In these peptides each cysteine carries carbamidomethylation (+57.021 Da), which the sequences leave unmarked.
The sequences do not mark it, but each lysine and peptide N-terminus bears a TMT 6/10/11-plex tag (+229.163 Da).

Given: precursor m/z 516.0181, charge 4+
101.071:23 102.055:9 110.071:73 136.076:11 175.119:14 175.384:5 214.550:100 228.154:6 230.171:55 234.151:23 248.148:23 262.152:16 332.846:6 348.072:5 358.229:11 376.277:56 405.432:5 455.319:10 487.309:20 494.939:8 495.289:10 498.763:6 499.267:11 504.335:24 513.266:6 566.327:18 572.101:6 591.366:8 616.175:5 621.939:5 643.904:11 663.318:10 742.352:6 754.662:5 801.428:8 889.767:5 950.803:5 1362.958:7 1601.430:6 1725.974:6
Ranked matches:
1) QHAFSSHSSGSQSQK 90%
Molecular formula: C81[13C]8H139N25[15N]2O29 | Calculated monoisotopic mass: 2060.0441 Da | Intensity explained: 50% | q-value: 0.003 | From protein: OTU domain-containing protein 4 (OTUD4, Q01804) | Residues the ladder does not order: F4-Q12
Annotated peaks:
Q immonium 101.071
H immonium 110.071
cleaved tag 230.171
b_2^2 248.148
b_1 358.229
y_1 376.277
y_2-NH3 487.309
b_2 495.289
y_2 504.335
b_3 566.327
y_3 591.366

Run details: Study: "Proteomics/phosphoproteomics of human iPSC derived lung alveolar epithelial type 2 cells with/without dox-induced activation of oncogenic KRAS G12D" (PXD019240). The biological source of the sample is Homo sapiens. The sample: strain: iPSC line with NKX2-1 GFP and SFTPC tdTomato reporters; material: iPSC-derived alveolar epithelial type 2 cells; genotype: doxycycline-inducible KRAS G12D in AAVS1; extract: whole proteome; tmt mix: doxycycline vs vehicle. Digestion protease: trypsin. The instrument in this experiment was Q Exactive HF-X. Fragment m/z values are singly charged equivalents where a charge could be assigned, and as recorded otherwise.